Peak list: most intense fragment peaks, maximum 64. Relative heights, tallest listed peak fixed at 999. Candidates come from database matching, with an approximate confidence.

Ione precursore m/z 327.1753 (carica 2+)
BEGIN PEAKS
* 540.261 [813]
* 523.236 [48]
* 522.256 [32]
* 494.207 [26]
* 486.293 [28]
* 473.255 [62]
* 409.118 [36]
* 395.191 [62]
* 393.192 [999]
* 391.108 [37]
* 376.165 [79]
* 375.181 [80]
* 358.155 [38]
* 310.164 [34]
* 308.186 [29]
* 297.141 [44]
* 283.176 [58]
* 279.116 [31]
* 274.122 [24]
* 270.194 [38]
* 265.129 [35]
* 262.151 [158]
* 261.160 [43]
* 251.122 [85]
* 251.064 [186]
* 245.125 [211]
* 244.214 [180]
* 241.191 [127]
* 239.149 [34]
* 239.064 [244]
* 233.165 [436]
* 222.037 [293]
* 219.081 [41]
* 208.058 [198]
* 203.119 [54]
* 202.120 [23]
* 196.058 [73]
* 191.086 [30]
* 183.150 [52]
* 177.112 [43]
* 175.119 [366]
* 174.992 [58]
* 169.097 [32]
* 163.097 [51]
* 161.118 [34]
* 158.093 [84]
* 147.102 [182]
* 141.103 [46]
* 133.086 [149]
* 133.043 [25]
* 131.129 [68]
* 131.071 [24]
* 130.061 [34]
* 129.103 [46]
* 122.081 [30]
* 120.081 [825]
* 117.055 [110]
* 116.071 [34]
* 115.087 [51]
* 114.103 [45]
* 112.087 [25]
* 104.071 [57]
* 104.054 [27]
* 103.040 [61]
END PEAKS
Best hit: no confident match

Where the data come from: The study's record names Homo sapiens and Mus musculus. The sample: strain: SH-SY5Y; material: SH-SY5Y cells differentiated into neurons; genotype: SACS knockout; treatment: anti-sacsin immunoprecipitation; extract: sacsin immunoprecipitation eluate; method: Q Exactive HF. The proteins underwent trypsin digestion. Ions fragmented via HCD.